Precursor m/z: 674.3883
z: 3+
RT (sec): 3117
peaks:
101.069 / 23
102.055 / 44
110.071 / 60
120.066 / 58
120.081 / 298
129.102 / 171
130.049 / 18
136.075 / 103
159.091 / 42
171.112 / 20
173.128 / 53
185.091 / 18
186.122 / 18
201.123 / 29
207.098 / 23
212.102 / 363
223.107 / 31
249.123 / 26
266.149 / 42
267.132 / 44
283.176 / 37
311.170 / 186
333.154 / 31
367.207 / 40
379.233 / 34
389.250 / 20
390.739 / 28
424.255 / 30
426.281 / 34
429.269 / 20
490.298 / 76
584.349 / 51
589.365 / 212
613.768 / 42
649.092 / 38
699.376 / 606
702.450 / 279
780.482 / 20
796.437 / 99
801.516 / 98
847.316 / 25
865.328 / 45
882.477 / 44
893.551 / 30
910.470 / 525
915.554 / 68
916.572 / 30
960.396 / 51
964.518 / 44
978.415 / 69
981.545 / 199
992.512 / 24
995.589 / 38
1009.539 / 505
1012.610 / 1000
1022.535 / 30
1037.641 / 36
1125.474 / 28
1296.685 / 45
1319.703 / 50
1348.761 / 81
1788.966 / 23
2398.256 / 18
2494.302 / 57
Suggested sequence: RVAVSADPNVPNVIVTRLT (near certain)
Mods: none
Bond coverage: 13 of 18
Source protein: Rho GDP-dissociation inhibitor 1 (Arhgdia, Q99PT1)
Protein positions: 58-76
Species: Mus musculus
Precursor neutral mass: 2020.143 Da
Order taken from the database: R1-V4, S5-A6, R17-L18
Peak identities: 120.07 -> y1, 389.25 -> y3, 490.30 -> y4, 589.37 -> y5, 702.45 -> y6, 801.52 -> y7, 915.55 -> y8, 1012.61 -> y9, 426.28 -> b4, 584.35 -> b6, 699.38 -> b7, 796.44 -> b8, 910.47 -> b9, 1009.54 -> b10, 1319.70 -> b13, 102.06 -> y1-H2O, 186.12 -> y3-H2O^2, 995.59 -> y9-NH3, 120.08 -> b2-NH3^2, 992.51 -> b10-NH3, 882.48 -> a9, 981.55 -> a10, 171.11 -> VA internal, 173.13 -> VT-CO internal, 201.12 -> VT internal, 212.10 -> PN internal, 311.17 -> PNV internal, 424.26 -> PNVI internal

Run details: The specimen is from Mus musculus. Was there a digestion step? No, the peptides were measured without protease treatment. Run on Q Exactive.